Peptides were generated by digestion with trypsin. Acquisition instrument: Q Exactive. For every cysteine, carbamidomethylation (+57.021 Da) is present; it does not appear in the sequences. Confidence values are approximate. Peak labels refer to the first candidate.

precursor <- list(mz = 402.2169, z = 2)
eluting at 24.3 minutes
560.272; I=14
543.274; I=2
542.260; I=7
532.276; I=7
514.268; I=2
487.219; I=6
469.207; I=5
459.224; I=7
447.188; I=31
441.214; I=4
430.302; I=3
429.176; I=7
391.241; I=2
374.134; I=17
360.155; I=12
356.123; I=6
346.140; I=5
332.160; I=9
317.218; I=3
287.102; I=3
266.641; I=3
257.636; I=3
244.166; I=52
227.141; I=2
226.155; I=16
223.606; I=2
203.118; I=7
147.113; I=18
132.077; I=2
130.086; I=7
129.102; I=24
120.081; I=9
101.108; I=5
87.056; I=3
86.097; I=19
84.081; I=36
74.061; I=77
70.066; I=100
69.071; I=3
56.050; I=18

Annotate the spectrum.
immonium P (70.066) | immonium T (74.061) | immonium K-17 (84.081) | immonium L/I (86.097) | immonium N (87.056) | immonium K (101.108) | y1-18 (129.102) | y1-17 (130.086) | y1 (147.113) | y2-18 (226.155) | y2-17 (227.141) | y2 (244.166) | a4 (332.160) | b4 (360.155) | b5-18 (429.176) | b5 (447.188) | a6 (532.276) | b6-18 (542.260) | b6 (560.272)

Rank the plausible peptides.
STNGSLPK
Est. probability: 95%

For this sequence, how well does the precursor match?
The error is +1.0 ppm, given a calculated m/z of 402.2165.

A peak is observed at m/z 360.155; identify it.
At m/z 360.155: b4, corresponding to the first 4 residues (STNG), charge 1+.